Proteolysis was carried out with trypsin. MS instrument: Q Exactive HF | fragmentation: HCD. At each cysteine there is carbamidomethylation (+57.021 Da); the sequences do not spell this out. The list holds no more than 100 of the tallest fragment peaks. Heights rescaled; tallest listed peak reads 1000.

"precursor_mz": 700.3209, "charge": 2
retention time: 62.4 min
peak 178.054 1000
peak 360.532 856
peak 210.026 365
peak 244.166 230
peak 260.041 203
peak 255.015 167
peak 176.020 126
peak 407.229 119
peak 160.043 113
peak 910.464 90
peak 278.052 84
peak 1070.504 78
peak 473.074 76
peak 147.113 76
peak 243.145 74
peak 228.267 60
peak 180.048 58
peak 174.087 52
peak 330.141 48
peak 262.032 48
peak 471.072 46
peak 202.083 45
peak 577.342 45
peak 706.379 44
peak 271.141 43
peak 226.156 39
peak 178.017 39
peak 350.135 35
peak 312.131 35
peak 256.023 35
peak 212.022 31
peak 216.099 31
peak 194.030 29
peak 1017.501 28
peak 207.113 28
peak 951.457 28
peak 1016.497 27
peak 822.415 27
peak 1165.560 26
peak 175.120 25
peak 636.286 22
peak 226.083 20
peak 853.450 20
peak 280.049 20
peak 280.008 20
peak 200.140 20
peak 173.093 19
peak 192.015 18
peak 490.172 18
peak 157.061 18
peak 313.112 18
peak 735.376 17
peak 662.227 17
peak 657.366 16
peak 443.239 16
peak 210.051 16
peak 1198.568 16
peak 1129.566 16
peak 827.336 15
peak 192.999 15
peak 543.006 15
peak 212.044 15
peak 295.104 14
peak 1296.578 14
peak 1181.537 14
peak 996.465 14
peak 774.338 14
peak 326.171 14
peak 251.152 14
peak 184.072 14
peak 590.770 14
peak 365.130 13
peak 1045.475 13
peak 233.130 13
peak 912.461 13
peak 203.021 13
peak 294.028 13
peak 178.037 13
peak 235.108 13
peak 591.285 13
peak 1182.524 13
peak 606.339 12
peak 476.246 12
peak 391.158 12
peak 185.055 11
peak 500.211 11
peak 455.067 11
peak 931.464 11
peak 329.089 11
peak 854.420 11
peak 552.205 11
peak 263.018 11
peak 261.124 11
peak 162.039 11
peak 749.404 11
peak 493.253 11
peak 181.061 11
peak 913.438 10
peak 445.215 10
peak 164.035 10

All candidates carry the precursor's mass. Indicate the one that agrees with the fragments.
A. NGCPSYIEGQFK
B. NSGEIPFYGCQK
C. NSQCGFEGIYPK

Best fit: C

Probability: 0.99
Ion assignments: 147.113 y1; 174.087 a2; 184.072 b2-H2O; 185.055 b2-NH3; 202.083 b2; 226.156 y2-H2O; 244.166 y2; 312.131 b3-H2O; 313.112 b3-NH3; 330.141 b3; 407.229 y3; 490.172 b4; 577.342 y5; 590.770 y10-H2O^2; 706.379 y6; 853.450 y7; 910.464 y8; 1070.504 y9; 1181.537 y10-NH3; 1198.568 y10